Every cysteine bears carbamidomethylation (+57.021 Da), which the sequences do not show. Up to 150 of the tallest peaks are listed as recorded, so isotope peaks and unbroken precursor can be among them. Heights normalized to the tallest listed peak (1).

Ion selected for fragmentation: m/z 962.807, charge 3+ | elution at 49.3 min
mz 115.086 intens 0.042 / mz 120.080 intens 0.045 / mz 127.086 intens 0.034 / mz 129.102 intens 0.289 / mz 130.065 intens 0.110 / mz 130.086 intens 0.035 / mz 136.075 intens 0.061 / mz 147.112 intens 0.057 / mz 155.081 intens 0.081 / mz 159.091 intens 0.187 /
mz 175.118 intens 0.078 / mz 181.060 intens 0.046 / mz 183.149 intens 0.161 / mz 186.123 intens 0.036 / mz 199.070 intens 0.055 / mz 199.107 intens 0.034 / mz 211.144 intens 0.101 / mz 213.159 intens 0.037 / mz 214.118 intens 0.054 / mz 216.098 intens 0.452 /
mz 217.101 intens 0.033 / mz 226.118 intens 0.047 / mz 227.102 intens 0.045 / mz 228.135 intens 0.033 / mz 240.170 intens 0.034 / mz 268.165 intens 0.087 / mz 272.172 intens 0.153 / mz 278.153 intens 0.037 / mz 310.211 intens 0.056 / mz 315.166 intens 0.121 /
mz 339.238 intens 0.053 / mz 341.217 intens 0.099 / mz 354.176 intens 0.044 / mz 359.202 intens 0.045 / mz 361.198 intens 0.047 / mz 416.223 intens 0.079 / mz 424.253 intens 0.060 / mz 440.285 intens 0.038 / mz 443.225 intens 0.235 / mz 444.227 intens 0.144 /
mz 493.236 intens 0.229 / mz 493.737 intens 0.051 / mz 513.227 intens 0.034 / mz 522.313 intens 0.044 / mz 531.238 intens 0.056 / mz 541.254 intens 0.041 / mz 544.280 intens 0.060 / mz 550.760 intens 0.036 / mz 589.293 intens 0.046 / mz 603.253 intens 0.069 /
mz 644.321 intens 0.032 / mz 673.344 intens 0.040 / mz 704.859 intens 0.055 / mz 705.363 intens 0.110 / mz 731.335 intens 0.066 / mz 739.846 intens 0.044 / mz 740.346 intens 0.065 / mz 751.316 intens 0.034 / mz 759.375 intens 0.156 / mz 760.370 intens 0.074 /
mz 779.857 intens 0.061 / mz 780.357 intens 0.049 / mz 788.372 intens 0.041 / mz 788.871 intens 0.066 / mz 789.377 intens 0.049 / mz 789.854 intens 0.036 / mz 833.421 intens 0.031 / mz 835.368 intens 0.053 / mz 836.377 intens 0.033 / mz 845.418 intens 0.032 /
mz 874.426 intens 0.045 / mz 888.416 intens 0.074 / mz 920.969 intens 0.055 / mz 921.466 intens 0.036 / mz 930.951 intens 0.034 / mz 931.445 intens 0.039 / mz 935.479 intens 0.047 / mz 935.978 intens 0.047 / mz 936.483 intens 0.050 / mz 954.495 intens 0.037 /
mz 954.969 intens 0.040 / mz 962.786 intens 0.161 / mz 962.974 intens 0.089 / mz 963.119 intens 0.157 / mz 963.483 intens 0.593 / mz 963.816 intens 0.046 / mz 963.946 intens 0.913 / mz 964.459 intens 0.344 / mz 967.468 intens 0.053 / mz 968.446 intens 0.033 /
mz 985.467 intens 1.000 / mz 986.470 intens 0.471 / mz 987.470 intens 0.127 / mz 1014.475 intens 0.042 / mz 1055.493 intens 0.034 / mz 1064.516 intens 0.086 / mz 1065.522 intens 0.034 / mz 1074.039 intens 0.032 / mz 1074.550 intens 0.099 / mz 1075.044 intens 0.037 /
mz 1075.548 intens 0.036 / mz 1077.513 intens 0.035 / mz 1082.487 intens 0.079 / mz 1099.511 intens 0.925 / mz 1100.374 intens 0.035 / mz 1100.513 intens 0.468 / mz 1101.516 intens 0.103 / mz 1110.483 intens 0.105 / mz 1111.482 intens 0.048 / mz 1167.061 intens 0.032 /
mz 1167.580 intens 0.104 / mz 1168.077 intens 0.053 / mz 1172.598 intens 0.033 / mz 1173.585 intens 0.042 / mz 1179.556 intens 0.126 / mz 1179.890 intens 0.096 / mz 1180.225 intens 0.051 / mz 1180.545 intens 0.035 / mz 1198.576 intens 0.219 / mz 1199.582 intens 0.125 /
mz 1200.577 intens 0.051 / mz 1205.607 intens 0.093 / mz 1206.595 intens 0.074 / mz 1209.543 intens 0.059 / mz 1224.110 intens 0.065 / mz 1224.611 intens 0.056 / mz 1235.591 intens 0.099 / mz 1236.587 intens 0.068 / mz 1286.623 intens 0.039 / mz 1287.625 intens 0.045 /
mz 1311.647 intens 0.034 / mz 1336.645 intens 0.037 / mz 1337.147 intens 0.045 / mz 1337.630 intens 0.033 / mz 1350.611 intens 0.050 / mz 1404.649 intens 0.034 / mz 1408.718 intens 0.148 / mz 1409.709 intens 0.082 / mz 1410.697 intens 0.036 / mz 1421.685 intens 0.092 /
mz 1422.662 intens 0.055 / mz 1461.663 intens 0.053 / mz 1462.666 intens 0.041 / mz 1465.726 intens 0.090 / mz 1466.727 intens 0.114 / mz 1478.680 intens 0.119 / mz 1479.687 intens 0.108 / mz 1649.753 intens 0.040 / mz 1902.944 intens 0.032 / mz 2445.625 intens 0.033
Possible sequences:
* SQVSELKYEGNWGPLVNPESQQGSPR | 99%
Molecular formula: C125H192N36O43
Calculated mass: 2885.3944 Da
Backbone bonds with an ion: 20 of 25
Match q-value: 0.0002
Protein: Glycinin G4 (GY4, P02858)
Position in protein: 534-559
Specificity: one end was not made by the enzyme
Order taken from the database: S1-Q2, S4-E5, K7-Y8, G10-N11, S20-Q21
Identified fragments: 985.467 = y9+; 1099.511 = y10+; 986.470 = y9+ isotope; 1100.513 = y10+ isotope; 216.098 = b2+; 493.236 = y9++; 1198.576 = y11+; 159.091 = immonium W; 183.149 = PL-CO internal; 759.375 = y7+; 272.172 = y2+; 1408.718 = y13+; 987.470 = y9+ 2nd isotope; 1199.582 = y11+ isotope; 315.166 = b3+; 1478.680 = b13+; 1466.727 = y14+ isotope; 1479.687 = b13+ isotope; 1101.516 = y10+ 2nd isotope; 211.144 = PL internal; 1235.591 = b11+; 1421.685 = b12+; 1465.726 = y14+; 268.165 = GPL internal; 1064.516 = b9+; 155.081 = GP internal; 416.223 = y4+; 1082.487 = y10-NH3+; 175.118 = y1+; 888.416 = y8+; 1236.587 = b11+ isotope; 788.871 = b14++ isotope; 731.335 = b13-NH3++; 740.346 = b13++ isotope; 779.857 = b14-NH3++; 136.075 = immonium Y; 544.280 = y5+; 424.253 = PLVN internal; 310.211 = PLV internal; 531.238 = b5+; 199.070 = b2-NH3+; 704.859 = y13++; 214.118 = VN internal; 967.468 = y9-H2O+; 1461.663 = b13-NH3+; 493.737 = y9++ isotope; 1200.577 = y11+ 2nd isotope; 936.483 = b8+ isotope; 780.357 = b14-NH3++ isotope; 789.377 = b14++ 2nd isotope; 935.479 = b8+; 359.202 = y3+; 874.426 = y16-H2O++; 227.102 = PE internal; 739.846 = b13++; 788.372 = b14++; 541.254 = y10-H2O++; 1462.666 = b13-NH3+ isotope; 1286.623 = y23++; 213.159 = LV internal; 186.123 = VN-CO internal; 199.107 = PE-CO internal; 1404.649 = b12-NH3+; 1311.647 = y12+; 1065.522 = b9+ isotope; 513.227 = b5-H2O+; 127.086 = GP-CO internal; 968.446 = y9-NH3+; 217.101 = b2+ isotope; 228.135 = QV internal; 644.321 = b6+

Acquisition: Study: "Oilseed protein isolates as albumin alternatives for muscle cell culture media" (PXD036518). Conditions of this sample: organism: Glycine max; material: soybean protein isolate; extract: alkaline extraction, acid precipitation, soluble at pH 7.2, ultrafiltration 3 kDa. Peptides were generated by digestion with trypsin. Mass spectrometer: Orbitrap Exploris 480. Fragmentation method: HCD.